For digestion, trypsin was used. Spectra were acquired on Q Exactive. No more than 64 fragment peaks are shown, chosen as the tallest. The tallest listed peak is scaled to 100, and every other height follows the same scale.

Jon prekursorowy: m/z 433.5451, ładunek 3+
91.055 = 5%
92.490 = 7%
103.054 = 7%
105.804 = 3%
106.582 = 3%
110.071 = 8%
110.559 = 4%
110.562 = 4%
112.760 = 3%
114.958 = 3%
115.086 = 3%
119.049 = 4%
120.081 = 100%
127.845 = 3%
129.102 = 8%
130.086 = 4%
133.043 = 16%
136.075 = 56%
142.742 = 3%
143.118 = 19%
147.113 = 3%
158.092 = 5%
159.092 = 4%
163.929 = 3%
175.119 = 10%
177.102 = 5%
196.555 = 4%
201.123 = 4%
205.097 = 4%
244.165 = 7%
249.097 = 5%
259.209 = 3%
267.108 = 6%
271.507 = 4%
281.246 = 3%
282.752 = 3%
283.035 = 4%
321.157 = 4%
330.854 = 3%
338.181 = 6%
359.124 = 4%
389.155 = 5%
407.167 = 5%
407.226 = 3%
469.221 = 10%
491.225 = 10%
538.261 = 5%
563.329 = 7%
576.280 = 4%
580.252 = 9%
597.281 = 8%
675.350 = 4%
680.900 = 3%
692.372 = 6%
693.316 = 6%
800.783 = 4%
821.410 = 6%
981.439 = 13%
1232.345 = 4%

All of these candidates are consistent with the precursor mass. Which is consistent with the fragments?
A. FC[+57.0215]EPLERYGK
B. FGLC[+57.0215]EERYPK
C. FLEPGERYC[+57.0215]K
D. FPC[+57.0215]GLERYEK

B = FGLC[+57.0215]EERYPK. Matching the b and y ions to the spectrum gives 2 for A, 10 for B, 2 for C and 2 for D.

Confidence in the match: 0.99
Fragment matches:
* 120.081 = imm(F)
* 129.102 = y1-H2O+
* 130.086 = y1-NH3+
* 133.043 = imm(C(cam))
* 136.075 = imm(Y)
* 147.113 = y1+
* 177.102 = a2+
* 205.097 = b2+
* 244.165 = y2+
* 338.181 = y5-NH3++
* 407.226 = y3+
* 491.225 = y7++
* 563.329 = y4+
* 576.280 = y9++
* 675.350 = y5-NH3+
* 692.372 = y5+
* 821.410 = y6+
* 981.439 = y7+